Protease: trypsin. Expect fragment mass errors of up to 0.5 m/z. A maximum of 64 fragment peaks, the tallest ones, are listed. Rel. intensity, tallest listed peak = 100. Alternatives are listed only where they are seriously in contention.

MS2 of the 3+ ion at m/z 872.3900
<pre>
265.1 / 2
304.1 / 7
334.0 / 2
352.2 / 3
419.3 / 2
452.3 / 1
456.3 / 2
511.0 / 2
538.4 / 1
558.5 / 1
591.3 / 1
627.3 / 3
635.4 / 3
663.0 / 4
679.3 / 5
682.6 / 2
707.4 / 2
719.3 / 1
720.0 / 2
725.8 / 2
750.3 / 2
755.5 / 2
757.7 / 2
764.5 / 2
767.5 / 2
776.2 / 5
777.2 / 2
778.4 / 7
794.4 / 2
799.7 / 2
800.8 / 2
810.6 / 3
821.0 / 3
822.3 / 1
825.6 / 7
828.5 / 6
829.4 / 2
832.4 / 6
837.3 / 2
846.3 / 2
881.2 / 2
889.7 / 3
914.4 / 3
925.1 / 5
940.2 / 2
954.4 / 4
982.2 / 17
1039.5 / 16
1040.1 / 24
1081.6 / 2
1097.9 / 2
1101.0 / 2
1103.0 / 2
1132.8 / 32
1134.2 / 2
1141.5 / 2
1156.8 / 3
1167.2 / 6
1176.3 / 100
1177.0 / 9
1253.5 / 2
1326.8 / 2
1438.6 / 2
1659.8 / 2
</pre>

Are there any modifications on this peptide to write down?
Yes, the peptide has carbamidomethylation on C16.

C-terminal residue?
R (arginine).

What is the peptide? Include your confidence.
TYSWDNAQVILAGNKC[Carbamidomethyl]DMEDER
Estimated confidence: secure, 99%

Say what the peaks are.
265.1: b2
304.1: y2
352.2: b3
627.3: y10(2+)
635.4: b5-18
663.0: y11(2+)
679.3: y5
750.3: b6-17
825.6: y14(2+)
889.7: y15(2+)
925.1: y16(2+)
954.4: y7
982.2: y17(2+)
1039.5: y18(2+)
1132.8: y19(2+)
1156.8: b20(2+)
1167.2: y20-18(2+)
1176.3: y20(2+)

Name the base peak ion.
The peak at m/z 1176.3 is the ion y20(2+), which here means the last 20 residues (SWDNAQVILAGNKCDMEDER), charge 2+.